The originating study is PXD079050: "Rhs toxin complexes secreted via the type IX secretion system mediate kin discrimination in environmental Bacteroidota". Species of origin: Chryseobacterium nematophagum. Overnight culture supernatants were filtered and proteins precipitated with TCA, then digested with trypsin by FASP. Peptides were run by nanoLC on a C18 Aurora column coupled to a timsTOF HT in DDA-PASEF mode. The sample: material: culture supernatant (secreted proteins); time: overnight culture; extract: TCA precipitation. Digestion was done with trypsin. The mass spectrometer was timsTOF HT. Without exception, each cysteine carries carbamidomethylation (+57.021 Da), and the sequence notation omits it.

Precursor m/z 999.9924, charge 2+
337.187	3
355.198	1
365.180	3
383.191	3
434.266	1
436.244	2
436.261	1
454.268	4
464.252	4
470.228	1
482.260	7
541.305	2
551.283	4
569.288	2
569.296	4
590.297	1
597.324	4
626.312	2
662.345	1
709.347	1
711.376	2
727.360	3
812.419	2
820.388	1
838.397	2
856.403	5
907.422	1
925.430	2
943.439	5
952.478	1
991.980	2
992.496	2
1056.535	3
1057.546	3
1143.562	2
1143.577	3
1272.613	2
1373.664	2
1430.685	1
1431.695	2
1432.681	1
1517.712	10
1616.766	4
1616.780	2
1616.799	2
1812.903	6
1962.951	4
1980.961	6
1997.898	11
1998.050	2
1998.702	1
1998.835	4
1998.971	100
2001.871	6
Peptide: EGPVVSGTQ[+0.9840]SPFTNYSVTK [0.99]
Precursor error: +6.0 ppm
Share of listed intensity explained: 74%
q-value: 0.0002
Precursor neutral mass: 1997.970 Da
Order not shown by the fragments: E1-G2, P3-V4, P11-F12, S16-K19
Ions assigned:
1998.971,precursor
1517.712,y14
482.260,b5
1812.903,y17
943.439,b10
856.403,b9
454.268,a5
464.252,b5-H2O
569.296,b6
551.283,b6-H2O
597.324,y5
1057.546,y9 isotope
365.180,b4-H2O
1056.535,y9
727.360,b8
383.191,b4
925.430,b10-H2O
1272.613,y11
626.312,b7
1616.780,y15
838.397,b9-H2O
711.376,y6
1373.664,y12
1143.562,y10
812.419,y7
1430.685,y13
355.198,a4
434.266,y4
709.347,b8-H2O